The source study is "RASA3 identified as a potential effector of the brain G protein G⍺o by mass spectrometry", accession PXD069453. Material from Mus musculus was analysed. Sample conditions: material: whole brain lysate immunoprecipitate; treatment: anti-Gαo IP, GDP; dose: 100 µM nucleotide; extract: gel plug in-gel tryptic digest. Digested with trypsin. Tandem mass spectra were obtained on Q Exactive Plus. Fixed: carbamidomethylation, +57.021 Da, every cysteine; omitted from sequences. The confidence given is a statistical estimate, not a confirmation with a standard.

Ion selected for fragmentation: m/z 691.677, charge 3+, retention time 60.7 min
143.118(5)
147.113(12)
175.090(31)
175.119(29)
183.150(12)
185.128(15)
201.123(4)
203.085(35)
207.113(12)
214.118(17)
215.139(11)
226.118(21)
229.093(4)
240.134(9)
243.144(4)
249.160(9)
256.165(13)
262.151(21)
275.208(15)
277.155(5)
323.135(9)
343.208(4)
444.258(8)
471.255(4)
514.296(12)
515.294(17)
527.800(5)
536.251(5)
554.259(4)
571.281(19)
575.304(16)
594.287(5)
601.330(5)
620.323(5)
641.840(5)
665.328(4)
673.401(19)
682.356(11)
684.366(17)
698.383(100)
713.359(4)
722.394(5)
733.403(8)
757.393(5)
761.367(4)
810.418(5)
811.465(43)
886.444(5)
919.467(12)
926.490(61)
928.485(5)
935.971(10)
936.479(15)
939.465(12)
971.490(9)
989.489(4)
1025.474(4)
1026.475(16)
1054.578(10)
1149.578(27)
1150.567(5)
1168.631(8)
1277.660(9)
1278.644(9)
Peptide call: MAVEDHLKTEGELSEEKK
P(correct): 99%
Alternatives: none
PTMs: none
Theoretical neutral mass: 2072.0096 Da
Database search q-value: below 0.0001
Neutral mass: 2072.009 Da
Order taken from the database: E4-L7, K8-E10, G11-E12, S14-E16
Ion assignments:
y1: 147.113
a2: 175.090
b2: 203.085
y2: 275.208
y5: 620.323
y6: 733.403
y15 2+: 886.444
y8: 919.467
y16 2+: 935.971
y16 2+ iso1: 936.479
y17 2+: 971.490
y11: 1277.660